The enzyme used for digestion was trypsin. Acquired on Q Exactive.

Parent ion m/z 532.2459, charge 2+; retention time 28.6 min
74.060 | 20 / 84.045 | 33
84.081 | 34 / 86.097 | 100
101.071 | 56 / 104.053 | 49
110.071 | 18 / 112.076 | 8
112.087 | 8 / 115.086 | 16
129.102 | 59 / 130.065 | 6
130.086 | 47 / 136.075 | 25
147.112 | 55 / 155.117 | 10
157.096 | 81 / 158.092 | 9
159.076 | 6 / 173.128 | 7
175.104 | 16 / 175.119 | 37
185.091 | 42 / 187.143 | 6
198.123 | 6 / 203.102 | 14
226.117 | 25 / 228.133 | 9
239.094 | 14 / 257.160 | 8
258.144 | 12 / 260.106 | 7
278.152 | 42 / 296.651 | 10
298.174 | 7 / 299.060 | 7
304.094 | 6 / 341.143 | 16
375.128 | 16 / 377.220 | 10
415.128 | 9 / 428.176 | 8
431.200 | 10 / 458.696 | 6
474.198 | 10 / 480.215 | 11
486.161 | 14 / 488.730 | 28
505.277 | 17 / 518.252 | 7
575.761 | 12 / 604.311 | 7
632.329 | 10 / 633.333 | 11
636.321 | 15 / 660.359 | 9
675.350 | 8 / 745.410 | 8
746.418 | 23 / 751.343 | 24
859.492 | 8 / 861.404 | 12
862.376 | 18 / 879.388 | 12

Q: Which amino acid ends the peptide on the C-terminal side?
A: Lysine, symbol K.

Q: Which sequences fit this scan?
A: SPQDMGAVMK
Confidence: 99%

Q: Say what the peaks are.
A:
147.112	y1
278.152	y2
377.220	y3
505.277	y5
636.321	y6
751.343	y7
488.730	y9++
185.091	b2
428.176	b4
129.102	y1-H2O
130.086	y1-NH3
862.376	y8-NH3
431.200	y8-H2O++
480.215	y9-NH3++
157.096	a2
228.133	internal GAV
260.106	internal MGA
304.094	internal DMG
341.143	internal PQD
375.128	internal QDM
84.045	Imm-Q-NH3
84.081	Imm-K-NH3
101.071	Imm-Q
104.053	Imm-M